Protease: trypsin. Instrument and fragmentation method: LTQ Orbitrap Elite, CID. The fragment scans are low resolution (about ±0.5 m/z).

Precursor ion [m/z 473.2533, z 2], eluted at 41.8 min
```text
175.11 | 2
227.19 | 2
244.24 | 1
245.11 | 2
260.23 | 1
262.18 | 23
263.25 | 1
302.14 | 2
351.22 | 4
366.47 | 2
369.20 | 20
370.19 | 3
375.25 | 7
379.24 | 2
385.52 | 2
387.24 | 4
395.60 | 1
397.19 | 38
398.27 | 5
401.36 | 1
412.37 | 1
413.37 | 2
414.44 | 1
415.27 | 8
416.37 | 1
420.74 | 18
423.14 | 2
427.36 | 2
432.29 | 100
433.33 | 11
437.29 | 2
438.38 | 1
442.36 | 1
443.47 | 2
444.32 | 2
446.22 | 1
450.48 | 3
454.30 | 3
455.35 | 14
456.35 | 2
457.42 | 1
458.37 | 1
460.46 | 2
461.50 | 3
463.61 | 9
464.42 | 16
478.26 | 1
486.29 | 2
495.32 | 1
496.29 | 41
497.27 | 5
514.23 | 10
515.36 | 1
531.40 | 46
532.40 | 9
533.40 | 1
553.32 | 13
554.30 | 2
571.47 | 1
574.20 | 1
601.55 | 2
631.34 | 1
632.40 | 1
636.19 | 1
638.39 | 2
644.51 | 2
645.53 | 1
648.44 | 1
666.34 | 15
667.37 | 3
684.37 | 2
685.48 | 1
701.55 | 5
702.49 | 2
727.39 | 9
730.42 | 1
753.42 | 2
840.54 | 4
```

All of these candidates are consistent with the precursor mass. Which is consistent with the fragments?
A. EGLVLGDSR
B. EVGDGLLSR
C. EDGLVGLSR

Pick C, EDGLVGLSR. Counting the matched b and y ions gives 3 for A, 8 for B and 14 for C.

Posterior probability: 99%
Assigned peaks: {"y1": 175.11, "y2": 262.18, "b3": 302.14, "y7++": 351.22, "y3": 375.25, "a4": 387.24, "b4-H2O": 397.19, "b4-H2O iso1": 398.27, "y4": 432.29, "y4 iso1": 433.33, "prec-H2O++": 464.42, "a5": 486.29, "b5-H2O": 496.29, "b5": 514.23, "b5 iso1": 515.36, "y5": 531.40, "y5 iso1": 532.40, "b6-H2O": 553.32, "b7-H2O": 666.34, "y7": 701.55, "y7 iso1": 702.49}